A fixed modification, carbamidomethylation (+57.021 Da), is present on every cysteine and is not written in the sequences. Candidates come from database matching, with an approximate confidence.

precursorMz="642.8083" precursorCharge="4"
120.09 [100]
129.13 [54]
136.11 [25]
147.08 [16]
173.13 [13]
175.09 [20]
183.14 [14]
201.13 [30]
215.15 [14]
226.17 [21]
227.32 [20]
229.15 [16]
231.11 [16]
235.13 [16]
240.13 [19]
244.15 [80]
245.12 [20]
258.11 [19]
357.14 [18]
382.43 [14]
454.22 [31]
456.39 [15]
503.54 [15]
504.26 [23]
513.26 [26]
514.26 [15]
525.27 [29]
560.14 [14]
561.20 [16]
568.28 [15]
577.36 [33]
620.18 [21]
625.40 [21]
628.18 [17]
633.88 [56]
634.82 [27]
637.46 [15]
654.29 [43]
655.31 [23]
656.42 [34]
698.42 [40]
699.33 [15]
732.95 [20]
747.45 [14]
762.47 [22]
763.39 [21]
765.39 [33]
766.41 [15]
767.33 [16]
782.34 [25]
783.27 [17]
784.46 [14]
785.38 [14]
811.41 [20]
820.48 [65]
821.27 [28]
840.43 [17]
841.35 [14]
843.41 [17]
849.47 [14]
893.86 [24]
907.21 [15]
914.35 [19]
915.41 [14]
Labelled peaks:
147.08,y1 +K
244.15,y2 +P
357.14,y3 +L
454.22,y4 +P
525.27,y5 +A
654.29,y6 +E
782.34,y7 +Q
183.14,b3++ +KHV
577.36,b10++
633.88,b11++ +L
698.42,b12++ +E
820.48,b14++ +ED
893.86,b15++ +F
129.13,y1-H2O
811.41,b14-H2O++
765.39,y7-NH3 or y13++
120.09,imm(F)
655.31,y6 M+1
Call: KHVAKDEDDDLEEDFQEAPLPK - very strong, 99%
Modifications: none
Formula: C111H170N28O42
Precursor error: +0.5 ppm
Intensity explained: 46%
Bond coverage: 12 of 21
Source protein: Probable ATP-dependent RNA helicase pitchoune (pit, Q9VD51)
Location: 54-75
Species: Drosophila melanogaster
Measured neutral mass: 2567.204 Da

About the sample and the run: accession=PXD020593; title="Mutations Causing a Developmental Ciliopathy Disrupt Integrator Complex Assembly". The study covers Drosophila melanogaster and Homo sapiens. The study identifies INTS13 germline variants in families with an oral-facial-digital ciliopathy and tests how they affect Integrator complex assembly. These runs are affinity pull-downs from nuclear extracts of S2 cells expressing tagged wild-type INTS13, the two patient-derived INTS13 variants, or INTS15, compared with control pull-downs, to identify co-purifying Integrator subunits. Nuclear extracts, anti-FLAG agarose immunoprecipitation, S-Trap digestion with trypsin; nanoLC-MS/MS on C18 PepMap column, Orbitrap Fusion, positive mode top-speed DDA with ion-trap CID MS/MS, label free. Proteins were cut into peptides with trypsin. The mass spectrometer used for acquisition was Orbitrap Fusion. The fragment scans are low resolution (about ±0.5 m/z).